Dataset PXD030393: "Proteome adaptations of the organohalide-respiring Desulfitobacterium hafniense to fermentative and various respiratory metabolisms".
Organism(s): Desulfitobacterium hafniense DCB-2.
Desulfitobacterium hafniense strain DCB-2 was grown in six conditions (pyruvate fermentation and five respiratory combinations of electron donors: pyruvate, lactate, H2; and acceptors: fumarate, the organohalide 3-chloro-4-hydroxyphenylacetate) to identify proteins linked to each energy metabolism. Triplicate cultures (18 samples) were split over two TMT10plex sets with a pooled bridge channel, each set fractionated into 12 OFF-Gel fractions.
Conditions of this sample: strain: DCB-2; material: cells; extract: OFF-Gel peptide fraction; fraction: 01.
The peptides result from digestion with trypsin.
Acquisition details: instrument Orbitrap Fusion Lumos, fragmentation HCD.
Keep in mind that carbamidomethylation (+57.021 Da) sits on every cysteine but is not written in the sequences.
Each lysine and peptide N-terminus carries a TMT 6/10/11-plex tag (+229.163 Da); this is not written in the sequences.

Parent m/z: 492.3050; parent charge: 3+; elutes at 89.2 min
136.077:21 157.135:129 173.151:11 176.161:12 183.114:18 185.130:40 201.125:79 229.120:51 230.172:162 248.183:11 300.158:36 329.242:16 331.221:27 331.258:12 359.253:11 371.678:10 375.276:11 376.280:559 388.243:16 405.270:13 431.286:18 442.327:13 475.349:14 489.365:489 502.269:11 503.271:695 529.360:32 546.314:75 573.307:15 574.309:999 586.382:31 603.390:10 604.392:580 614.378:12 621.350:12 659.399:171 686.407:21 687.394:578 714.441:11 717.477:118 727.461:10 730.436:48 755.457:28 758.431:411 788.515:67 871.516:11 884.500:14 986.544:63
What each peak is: y(1) 376.280 | y(2) 489.365 | y(3) 604.392 | y(4) 717.477 | y(5) 788.515 | b(1) 331.221 | b(2) 388.243 | b(3) 503.271 | b(4) 574.309 | b(5) 687.394 | b(6) 758.431 | b(7) 871.516 | b(8) 986.544 | y(1)-17 359.253 | y(3)-18 586.382 | a(4) 546.314 | a(5) 659.399 | a(6) 730.436 | int AI-28 157.135 | int AI 185.130 | int ID-28 201.125 | int ID 229.120 | int DAI 300.158 | whole tag 230.172
Rank 1: TGDAIAIDIK [firm]
Mods: only the fixed ones
Formula: C60[13C]8H117N13[15N]2O20
Mass error: +8.3 ppm
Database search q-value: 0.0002
Protein: 5-carboxymethyl-2-hydroxymuconate Delta-isomerase (Dhaf_3056, B8G018)
Species: Desulfitobacterium hafniense
Measured neutral mass: 1473.893 Da
Order not fixed by the main ion series: none